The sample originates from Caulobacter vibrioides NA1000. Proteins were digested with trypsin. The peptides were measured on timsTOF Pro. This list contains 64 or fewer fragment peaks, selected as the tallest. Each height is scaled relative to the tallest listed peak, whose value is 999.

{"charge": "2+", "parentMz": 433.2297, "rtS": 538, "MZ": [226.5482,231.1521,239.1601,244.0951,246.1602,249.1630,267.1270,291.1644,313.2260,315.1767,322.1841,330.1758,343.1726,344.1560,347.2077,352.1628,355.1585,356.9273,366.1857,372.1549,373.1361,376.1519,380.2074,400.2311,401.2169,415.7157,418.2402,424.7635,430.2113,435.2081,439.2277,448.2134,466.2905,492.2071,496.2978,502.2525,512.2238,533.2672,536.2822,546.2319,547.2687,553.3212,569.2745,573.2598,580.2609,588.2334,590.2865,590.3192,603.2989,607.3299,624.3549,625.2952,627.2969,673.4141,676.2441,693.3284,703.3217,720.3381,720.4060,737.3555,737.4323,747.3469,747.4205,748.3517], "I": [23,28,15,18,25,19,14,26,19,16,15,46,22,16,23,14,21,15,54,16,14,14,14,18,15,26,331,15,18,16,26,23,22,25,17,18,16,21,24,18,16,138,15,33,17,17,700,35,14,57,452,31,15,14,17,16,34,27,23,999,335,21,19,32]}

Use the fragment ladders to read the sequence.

Precursor: m/z 433.2297; charge: 2+; neutral mass: 864.445 Da.

y series, C-terminal residue first, counted from water plus a proton (19.018):
y2 246.1602: +227.1424 = a gap that could be A + R, or L/I + N, or Q + V
y3 347.2077: +101.0475 = T
y4 418.2402: +71.0325 = A
y5 533.2672: +115.0270 = D
y6 590.2865: +57.0193 = G
y7 737.3555: +147.0690 = F
From the final y ion to the full peptide (MH+): 128.10 = K

These singly charged ions give only part of the sequence: KFGDAT[227.1424].

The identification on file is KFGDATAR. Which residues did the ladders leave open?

The gap of 227.1424 is AR, calculated 227.138.
Calculated mass 864.445 Da; observed 864.445 Da.

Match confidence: secure
Identified fragments: 246.1602 is y2 | 315.1767 is b3-H2O | 330.1758 is y3-NH3 | 347.2077 is y3 | 400.2311 is y4-H2O | 401.2169 is y4-NH3 | 418.2402 is y4 | 430.2113 is b4-H2O | 448.2134 is b4 | 533.2672 is y5 | 573.2598 is y6-NH3 | 590.2865 is y6 | 720.3381 is y7-NH3 | 737.3555 is y7